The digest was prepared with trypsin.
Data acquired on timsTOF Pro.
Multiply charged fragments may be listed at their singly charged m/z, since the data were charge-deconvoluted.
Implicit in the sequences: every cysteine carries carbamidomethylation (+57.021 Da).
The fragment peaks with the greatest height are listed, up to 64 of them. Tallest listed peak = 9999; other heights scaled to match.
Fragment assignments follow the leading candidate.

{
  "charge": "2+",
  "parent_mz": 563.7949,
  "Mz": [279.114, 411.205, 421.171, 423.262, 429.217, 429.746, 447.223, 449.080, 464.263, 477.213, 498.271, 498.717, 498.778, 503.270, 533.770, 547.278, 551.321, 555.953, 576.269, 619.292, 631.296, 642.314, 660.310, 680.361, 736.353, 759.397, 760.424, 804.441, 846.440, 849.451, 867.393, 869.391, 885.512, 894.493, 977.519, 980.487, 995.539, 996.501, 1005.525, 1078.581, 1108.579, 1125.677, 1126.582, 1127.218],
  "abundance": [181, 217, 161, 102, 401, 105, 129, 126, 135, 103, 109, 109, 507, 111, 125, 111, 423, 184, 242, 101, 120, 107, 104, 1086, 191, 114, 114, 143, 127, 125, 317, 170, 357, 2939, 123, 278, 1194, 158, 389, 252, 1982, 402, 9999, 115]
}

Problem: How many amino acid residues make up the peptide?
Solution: Residue count: 8.

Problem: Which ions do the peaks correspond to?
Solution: 423.262 = y(3) +YIK, 551.321 = y(4) +Q, 680.361 = y(5) +E, 894.493 = y(6) +K[hydroxyisobutyryl], 995.539 = y(7) +T, 498.271 = y(7)²⁺, 447.223 = b(3) +MTK[hydroxyisobutyryl], 576.269 = b(4) +E, 867.393 = b(6) +QY, 980.487 = b(7) +I, 977.519 = y(7)-H2O, 429.217 = b(3)-H2O, 1126.582 = parent, 421.171 = internal-EQY

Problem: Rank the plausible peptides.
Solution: MTK[hydroxyisobutyryl]EQYIK
Confidence in the match: 0.90

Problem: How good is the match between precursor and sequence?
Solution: theoretical_mz=563.7943; error=+1.1 ppm.